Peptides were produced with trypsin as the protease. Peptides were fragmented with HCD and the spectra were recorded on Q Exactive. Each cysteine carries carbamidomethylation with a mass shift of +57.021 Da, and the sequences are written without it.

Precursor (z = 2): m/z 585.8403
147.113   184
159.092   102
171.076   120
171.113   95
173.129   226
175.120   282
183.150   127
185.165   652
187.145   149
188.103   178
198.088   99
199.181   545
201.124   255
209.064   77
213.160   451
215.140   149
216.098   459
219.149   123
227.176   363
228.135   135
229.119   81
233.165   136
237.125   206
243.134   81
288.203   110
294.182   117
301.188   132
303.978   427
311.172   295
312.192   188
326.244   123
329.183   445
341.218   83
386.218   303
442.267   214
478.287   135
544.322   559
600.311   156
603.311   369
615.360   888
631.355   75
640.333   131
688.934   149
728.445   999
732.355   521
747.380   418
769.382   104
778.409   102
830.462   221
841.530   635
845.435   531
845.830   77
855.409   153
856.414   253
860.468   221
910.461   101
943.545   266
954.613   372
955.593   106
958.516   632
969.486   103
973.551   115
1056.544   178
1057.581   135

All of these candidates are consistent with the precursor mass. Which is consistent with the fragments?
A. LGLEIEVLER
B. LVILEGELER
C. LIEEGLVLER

Option B: LVILEGELER. Matches (b and y ions) = 3 for A, 8 for B and 3 for C.

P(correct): 99%
Annotated peaks: 175.120 = y1, 603.311 = y5, 732.355 = y6, 845.435 = y7, 958.516 = y8, 1057.581 = y9, 213.160 = b2, 326.244 = b3, 185.165 = a2
Probably mixed in: NTLLIAGLQAR [z=2] - 216.098 = b2, 329.183 = b3, 442.267 = b4, 544.322 = y5, 615.360 = y6, 728.445 = y7, 841.530 = y8, 954.613 = y9